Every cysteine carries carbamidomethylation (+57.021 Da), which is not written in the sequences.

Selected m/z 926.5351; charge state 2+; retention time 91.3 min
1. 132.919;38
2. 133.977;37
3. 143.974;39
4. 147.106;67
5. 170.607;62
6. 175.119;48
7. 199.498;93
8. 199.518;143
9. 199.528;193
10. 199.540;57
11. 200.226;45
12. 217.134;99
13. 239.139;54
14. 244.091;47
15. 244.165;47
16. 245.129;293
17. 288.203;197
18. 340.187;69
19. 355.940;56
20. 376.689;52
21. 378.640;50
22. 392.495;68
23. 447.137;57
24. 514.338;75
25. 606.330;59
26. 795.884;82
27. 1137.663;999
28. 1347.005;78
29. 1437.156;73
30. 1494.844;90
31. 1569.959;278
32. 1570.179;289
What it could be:
1) (ac)-TITPFIPNTIPVIDIR (0.90)
Chemical formula: C87H142N20O24; Mass error: +2.7 ppm; Bond coverage: 4 of 15; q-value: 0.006; Protein: ethanolamine kinase (A0A3Q0KCM7); Residues: 2-17; Protein's organism: Schistosoma mansoni; Measured neutral mass: 1851.056 Da; Order not fixed by the main ion series: T1-T3, P4-I6, P7-D14
Peaks accounted for: 175.119 [y1], 239.139 [b2-H2O], 288.203 [y2], 340.187 [b3-H2O], 1137.663 [y10], 1494.844 [y13]

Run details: Sample from Schistosoma mansoni. The digestion used trypsin.